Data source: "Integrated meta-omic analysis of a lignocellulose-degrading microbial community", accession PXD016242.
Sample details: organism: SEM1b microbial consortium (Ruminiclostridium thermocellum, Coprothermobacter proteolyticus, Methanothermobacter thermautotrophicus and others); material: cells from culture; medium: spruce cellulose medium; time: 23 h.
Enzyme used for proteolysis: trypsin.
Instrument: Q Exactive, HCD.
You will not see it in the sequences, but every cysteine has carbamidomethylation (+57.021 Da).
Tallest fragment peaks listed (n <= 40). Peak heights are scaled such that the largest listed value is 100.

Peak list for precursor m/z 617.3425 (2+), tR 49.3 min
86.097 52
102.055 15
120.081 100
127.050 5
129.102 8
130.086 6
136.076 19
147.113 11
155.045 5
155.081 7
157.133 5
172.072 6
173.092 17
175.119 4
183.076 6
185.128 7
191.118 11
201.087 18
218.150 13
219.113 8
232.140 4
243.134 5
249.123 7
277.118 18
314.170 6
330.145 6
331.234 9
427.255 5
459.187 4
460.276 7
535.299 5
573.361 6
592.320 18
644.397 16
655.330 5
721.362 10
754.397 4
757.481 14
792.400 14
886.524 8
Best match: EAFELAIELAK (near certain, 99%)
From protein: Phosphoglucomutase (Cthe_1265, A3DEW8); Order not fixed by the main ion series: E1-A2
What each peak is: y1 147.113; y2 218.150; y3 331.234; y4 460.276; y5 573.361; y6 644.397; y7 757.481; y8 886.524; b2 201.087; y1-H2O 129.102; y1-NH3 130.086; b2-H2O 183.076; b3-H2O 330.145; b4-H2O 459.187; a1 102.055; a2 173.092; internal-LA-CO 157.133; internal-LA 185.128; internal-AF-CO 191.118; internal-AF 219.113; internal-EL 243.134; internal-FE-CO 249.123; internal-FE 277.118; internal-ELA 314.170; internal-ELAI 427.255; immonium L/I 86.097; immonium F 120.081